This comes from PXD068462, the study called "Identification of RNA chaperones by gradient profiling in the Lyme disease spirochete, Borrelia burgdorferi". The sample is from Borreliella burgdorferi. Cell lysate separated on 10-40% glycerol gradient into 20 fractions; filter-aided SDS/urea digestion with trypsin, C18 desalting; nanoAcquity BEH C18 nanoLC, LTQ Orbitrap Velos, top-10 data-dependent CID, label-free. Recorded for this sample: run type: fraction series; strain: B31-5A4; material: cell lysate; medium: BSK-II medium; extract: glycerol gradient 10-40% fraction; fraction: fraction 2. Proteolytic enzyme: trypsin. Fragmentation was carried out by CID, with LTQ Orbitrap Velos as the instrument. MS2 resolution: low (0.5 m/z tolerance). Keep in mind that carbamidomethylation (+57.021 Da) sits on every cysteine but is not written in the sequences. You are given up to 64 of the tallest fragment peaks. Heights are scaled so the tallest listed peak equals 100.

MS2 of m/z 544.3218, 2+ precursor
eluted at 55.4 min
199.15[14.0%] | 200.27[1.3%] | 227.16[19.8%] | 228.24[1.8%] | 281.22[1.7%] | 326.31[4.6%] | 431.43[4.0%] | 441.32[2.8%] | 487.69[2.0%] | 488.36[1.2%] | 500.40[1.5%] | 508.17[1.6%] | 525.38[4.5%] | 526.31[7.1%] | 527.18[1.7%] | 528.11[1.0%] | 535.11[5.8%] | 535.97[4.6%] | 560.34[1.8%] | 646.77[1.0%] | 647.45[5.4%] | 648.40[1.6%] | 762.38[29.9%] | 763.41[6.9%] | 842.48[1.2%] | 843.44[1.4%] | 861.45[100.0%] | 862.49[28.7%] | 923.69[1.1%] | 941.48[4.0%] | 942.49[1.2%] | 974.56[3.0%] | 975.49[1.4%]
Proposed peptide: ILVDSNSLVK
Conf.: near certain
Modified residues: none | Theoretical neutral mass: 1086.6285 Da | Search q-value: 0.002 | Species: Borreliella burgdorferi | Residues the ladder does not order: S5-L8
Matched peaks: 861.45 -> y8 | 762.38 -> y7 | 862.49 -> y8 isotope | 227.16 -> b2 | 199.15 -> a2 | 763.41 -> y7 isotope | 647.45 -> y6 | 326.31 -> b3 | 431.43 -> y8++ | 941.48 -> b9 | 974.56 -> y9 | 441.32 -> b4 | 487.69 -> y9++ | 648.40 -> y6 isotope | 975.49 -> y9 isotope | 842.48 -> b8 | 942.49 -> b9 isotope